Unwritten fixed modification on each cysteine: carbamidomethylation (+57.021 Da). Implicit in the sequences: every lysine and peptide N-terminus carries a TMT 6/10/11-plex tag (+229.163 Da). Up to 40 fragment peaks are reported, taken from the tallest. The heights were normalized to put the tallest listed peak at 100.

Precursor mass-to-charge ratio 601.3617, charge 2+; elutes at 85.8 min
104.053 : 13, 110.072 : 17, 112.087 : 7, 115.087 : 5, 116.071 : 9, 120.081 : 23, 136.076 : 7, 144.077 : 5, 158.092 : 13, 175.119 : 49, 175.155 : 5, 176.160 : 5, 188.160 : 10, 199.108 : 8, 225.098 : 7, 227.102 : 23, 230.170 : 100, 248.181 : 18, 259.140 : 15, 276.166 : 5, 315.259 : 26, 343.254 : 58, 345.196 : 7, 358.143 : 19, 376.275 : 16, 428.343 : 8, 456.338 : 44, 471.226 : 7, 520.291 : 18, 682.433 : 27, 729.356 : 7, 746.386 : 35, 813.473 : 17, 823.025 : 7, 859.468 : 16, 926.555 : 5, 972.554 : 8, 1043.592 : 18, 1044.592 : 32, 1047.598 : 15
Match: LIPEMLTR, firm
Mods: only the fixed ones
Error: -1.2 ppm
Explained intensity: 71%
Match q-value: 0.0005
Protein's organism: Bos taurus
Observed mass: 1200.709 Da
Matched peaks: {"cleaved tag": 230.170, "b1": 343.254, "y1": 175.119, "b2": 456.338, "y6": 746.386, "b4": 682.433, "a1": 315.259, "internal-PE": 227.102, "internal-PEM": 358.143, "y4": 520.291, "b5": 813.473, "y7": 859.468, "y2-NH3": 259.140, "imm(M)": 104.053, "y1-NH3": 158.092, "internal-PE-CO": 199.108, "a2": 428.343, "imm(R-NH3)": 112.087, "y6-NH3": 729.356, "internal-IPEM": 471.226, "b6": 926.555, "y2": 276.166}

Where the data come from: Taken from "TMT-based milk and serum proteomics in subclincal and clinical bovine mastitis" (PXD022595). The biological material was derived from Bos taurus. Sample conditions: material: serum. For digestion, trypsin was used. Instrument = Q Exactive.